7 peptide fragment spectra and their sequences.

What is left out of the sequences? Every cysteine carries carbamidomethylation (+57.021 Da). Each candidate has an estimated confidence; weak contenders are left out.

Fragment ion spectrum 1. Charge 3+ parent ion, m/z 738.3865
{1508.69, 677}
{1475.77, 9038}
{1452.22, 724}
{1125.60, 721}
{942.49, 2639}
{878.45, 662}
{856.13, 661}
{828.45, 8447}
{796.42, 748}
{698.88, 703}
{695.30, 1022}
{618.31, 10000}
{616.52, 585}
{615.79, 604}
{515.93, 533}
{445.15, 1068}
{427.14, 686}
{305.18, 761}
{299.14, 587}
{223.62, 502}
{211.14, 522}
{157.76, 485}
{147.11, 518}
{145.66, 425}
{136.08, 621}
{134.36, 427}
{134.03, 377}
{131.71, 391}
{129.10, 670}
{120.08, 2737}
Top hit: KETPPVSGISFQNPLPTDGTK, probability 90%
Species: Trichoplusia ni
Observed mass: 2212.138 Da
Fragment ions: y1 (147.11); y3 (305.18); y6 (618.31); y8 (828.45); y9 (942.49); b8 (796.42); y1-H2O (129.10); b11-H2O (1125.60); int PL (211.14); immonium F (120.08)

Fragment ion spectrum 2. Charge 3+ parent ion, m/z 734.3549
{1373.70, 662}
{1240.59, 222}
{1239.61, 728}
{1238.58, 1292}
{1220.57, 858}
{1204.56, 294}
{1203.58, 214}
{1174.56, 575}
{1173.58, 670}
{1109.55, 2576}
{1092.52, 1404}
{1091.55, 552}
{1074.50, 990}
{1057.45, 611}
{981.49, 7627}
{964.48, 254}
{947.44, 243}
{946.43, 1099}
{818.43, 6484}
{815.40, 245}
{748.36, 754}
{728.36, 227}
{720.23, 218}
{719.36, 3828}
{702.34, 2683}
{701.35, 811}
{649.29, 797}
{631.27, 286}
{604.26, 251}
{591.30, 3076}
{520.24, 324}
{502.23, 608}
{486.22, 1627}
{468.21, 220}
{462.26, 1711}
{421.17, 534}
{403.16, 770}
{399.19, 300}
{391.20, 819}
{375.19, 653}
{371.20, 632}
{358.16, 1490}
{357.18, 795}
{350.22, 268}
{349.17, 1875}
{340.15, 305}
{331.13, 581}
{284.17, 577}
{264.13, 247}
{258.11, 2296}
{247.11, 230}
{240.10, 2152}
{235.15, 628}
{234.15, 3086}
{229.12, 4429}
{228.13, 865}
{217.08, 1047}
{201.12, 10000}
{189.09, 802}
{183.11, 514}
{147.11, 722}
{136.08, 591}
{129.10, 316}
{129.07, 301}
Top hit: SENLNAAQSLVQMSESIDHK, probability 90%
Species: Trichoplusia ni
Observed mass: 2200.043 Da
Fragment ions: y1 (147.11); y2 (284.17); y3 (399.19); y6 (728.36); y7 (815.40); y8 (946.43); y9 (1074.50); y10 (1173.58); y12 (1373.70); b2 (217.08); b3 (331.13); y1-H2O (129.10); y9-NH3 (1057.45); b11-H2O (1109.55); b12-NH3 (1238.58); a2 (189.09)

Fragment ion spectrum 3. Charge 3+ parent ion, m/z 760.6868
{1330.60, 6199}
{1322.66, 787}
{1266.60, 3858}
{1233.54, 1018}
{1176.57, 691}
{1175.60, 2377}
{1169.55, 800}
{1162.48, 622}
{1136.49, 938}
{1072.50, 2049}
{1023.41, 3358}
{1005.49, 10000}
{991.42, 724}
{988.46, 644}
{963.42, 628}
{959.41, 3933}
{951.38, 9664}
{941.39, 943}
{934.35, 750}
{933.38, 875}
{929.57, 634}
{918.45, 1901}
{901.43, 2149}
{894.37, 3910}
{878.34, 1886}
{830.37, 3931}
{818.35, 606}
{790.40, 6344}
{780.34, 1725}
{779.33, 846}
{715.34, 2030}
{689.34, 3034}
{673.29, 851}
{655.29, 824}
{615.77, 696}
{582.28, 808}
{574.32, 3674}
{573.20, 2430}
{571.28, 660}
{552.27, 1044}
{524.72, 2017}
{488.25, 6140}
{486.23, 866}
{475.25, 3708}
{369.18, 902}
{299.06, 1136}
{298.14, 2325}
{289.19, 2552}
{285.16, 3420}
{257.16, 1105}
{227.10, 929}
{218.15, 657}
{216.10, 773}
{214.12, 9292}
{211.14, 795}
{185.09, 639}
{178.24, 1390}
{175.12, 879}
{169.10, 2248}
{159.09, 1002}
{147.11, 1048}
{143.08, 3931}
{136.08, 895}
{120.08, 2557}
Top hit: AAAAPEACDTFGLSQTDVGEAAK, probability 99%
Species: Trichoplusia ni
Observed mass: 2279.039 Da
Fragment ions: y1 (147.11); y2 (218.15); y3 (289.19); y5 (475.25); y6 (574.32); y7 (689.34); y8 (790.40); y9 (918.45); y10 (1005.49); y12 (1175.60); y13 (1322.66); b2 (143.08); b3 (214.12); b4 (285.16); b7 (582.28); b12 (1162.48); y9-NH3 (901.43); y10-NH3 (988.46); a4 (257.16); int AP (169.10); int SQ (216.10); int PE (227.10); int APE (298.14); int AAPE (369.18); immonium F (120.08)

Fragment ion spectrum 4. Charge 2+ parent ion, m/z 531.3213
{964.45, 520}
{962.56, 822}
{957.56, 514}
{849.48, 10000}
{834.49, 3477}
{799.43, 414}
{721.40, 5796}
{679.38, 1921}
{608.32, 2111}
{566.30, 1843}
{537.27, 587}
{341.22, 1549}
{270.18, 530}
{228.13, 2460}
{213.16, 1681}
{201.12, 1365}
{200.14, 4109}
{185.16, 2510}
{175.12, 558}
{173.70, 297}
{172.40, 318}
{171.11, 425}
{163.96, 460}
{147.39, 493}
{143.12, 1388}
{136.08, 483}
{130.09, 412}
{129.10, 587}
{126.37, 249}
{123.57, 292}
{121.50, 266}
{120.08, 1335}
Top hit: VLGLLEVYR, probability 99%
Observed mass: 1060.628 Da
Fragment ions: y1 (175.12); y4 (566.30); y5 (679.38); y7 (849.48); y8 (962.56); b2 (213.16); b3 (270.18); a2 (185.16); int LG-CO (143.12); int LG (171.11); immonium Y (136.08)

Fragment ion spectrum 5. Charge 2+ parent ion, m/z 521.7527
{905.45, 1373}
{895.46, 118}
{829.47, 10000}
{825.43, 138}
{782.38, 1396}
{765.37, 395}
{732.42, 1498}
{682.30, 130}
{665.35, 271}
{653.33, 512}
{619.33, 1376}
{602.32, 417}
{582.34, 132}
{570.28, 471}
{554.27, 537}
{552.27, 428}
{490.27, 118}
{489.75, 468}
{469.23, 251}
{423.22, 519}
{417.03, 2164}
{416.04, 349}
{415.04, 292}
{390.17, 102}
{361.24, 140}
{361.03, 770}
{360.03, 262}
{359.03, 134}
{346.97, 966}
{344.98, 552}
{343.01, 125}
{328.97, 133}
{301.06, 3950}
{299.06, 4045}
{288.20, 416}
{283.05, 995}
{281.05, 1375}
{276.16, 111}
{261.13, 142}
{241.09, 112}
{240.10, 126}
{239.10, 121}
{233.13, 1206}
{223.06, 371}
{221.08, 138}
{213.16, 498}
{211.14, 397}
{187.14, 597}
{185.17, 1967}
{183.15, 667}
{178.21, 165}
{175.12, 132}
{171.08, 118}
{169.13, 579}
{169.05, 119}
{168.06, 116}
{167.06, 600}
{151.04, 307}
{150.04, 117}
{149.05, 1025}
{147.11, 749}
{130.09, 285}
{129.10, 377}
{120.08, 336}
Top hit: M(ox)IEVMFEK, probability 90%
Observed mass: 1041.491 Da
Fragment ions: y1 (147.11); y2 (276.16); y3 (423.22); y4 (554.27); y5 (653.33); y6 (782.38); y7 (895.46); b2 (261.13); b3 (390.17); y1-H2O (129.10); y1-NH3 (130.09); a2 (233.13); p-CH4SO++ (489.75); immonium F (120.08)

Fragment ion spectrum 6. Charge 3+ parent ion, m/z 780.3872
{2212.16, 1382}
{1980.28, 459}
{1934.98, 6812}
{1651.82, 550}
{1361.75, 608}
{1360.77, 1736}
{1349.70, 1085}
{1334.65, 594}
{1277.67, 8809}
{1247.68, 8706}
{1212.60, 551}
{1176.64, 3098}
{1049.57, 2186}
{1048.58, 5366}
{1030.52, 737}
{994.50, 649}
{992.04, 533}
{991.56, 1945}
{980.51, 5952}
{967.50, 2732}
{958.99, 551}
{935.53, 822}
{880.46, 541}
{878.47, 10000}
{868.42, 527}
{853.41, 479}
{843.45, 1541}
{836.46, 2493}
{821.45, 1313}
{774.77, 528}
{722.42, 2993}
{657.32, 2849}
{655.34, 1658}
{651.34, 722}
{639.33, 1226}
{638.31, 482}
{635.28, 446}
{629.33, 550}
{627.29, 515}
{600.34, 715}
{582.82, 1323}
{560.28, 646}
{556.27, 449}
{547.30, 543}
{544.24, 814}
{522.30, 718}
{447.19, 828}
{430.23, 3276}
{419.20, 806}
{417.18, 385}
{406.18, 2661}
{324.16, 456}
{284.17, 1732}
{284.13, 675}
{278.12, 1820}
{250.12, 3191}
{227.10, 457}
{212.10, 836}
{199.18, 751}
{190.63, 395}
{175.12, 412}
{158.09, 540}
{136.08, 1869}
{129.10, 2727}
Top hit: NYQPPEGYIPNMVNPLLDHK, probability 90%
Species: Trichoplusia ni
Observed mass: 2338.140 Da
Fragment ions: y2 (284.17); y6 (722.42); y7 (836.46); y8 (935.53); y11 (1277.67); y11++ (639.33); y17++ (967.50); b2 (278.12); b3 (406.18); y1-H2O (129.10); y17-NH3++ (958.99); a2 (250.12); int PEG (284.13); int PPE (324.16); int PEGY (447.19); int PPEGY (544.24); int PPEGYI (657.32); immonium Y (136.08)

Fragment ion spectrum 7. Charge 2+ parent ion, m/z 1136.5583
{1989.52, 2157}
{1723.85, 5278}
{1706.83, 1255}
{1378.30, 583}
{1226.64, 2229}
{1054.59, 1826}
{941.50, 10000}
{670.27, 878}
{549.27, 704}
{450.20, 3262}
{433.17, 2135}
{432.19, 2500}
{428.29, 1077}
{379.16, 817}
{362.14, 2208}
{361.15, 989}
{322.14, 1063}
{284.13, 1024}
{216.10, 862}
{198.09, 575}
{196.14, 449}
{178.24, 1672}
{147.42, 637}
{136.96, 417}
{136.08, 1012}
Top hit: QSYAVPADVDGDIPNTNSPIAK, probability 90%
Species: Trichoplusia ni
Observed mass: 2271.102 Da
Fragment ions: y4 (428.29); y9 (941.50); y10 (1054.59); y12 (1226.64); y17 (1723.85); b2 (216.10); b3 (379.16); b4 (450.20); y17-NH3 (1706.83); b2-H2O (198.09); b3-H2O (361.15); b3-NH3 (362.14); b4-H2O (432.19); b4-NH3 (433.17); int PAD (284.13); int SYA (322.14); immonium Y (136.08)

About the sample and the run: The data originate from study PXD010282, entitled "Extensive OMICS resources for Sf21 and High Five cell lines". Species listed for the study: Spodoptera frugiperda and Trichoplusia ni. The peptides come from proteins digested with trypsin. Note that fragments of known charge are reported as if singly charged.